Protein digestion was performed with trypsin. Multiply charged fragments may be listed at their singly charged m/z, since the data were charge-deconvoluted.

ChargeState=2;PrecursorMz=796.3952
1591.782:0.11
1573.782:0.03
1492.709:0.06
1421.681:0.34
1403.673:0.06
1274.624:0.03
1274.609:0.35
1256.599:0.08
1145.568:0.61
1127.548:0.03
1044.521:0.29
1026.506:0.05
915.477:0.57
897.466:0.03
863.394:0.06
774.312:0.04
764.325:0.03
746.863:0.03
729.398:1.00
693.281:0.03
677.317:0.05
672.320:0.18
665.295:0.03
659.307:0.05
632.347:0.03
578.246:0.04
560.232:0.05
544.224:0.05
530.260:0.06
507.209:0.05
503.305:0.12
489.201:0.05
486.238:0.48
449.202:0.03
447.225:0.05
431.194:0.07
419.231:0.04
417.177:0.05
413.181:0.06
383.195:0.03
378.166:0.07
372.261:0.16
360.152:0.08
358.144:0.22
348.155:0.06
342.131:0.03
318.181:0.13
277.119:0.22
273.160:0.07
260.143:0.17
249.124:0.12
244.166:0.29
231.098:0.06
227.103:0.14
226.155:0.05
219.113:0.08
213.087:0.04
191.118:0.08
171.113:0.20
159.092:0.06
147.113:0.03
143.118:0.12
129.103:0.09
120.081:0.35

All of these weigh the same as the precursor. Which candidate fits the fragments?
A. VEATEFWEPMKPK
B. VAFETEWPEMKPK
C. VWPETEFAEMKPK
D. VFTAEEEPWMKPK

Select B (VAFETEWPEMKPK).

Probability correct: 99%
Peaks accounted for:
ion	m/z
y1	147.113
y2	244.166
y3	372.261
y4	503.305
y5	632.347
y6	729.398
y7	915.477
y8	1044.521
y9	1145.568
y10	1274.609
y11	1421.681
y12	1492.709
y12(2+)	746.863
b2	171.113
b3	318.181
b4	447.225
b6	677.317
b7	863.394
y1-H2O	129.103
y2-H2O	226.155
y7-H2O	897.466
y8-H2O	1026.506
y9-H2O	1127.548
y10-H2O	1256.599
y11-H2O	1403.673
b5-H2O	530.260
b6-H2O	659.307
a2	143.118
a4	419.231
precursor	1591.782
internal AF-CO	191.118
internal ET-H2O	213.087
internal AF	219.113
internal PE	227.103
internal ET	231.098
internal FE-CO	249.124
internal MK	260.143
internal FE	277.119
internal AFE	348.155
internal PEM	358.144
internal FET	378.166
internal EWP	413.181
internal TEW	417.177
internal AFET	449.202
internal PEMK	486.238
internal FETE	507.209
internal WPEM	544.224
Imm-F	120.081
Imm-W	159.092